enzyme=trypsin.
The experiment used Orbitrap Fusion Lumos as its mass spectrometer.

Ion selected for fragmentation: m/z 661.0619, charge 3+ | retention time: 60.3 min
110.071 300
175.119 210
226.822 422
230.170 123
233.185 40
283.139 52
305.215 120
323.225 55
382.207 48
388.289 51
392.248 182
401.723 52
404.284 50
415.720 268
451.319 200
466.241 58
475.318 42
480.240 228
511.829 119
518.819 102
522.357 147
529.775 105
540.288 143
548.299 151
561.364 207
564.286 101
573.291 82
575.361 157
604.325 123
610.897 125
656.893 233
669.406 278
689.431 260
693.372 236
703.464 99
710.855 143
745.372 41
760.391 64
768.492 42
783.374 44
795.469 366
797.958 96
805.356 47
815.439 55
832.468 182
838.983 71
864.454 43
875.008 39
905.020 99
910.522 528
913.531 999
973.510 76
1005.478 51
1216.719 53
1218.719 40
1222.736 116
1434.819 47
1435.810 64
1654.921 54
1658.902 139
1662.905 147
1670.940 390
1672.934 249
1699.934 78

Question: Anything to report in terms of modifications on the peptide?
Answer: Yes. To report: a TMTpro tag on the N-terminus and a TMTpro tag on K4.

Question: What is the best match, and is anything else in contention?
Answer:
#1 [TMTpro]-SPDK[TMTpro]IYPGQVLR [99%]

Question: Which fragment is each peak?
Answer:
| m/z | ion |
|---|---|
| 795.469 | y11 2+ |
| 669.406 | y6 |
| 689.431 | y9 2+ |
| 656.893 | b6 2+ |
| 175.119 | y1 |
| 832.468 | y7 |
| 392.248 | b1 |
| 575.361 | b5 2+ |
| 604.325 | b3 |
| 305.215 | tag ion |
| 518.819 | b4 2+ |
| 797.958 | b9 2+ |
| 838.983 | b10-NH3 2+ |
| 815.439 | y7-NH3 |
| 283.139 | int(PGQ) |
| 382.207 | int(PGQV) |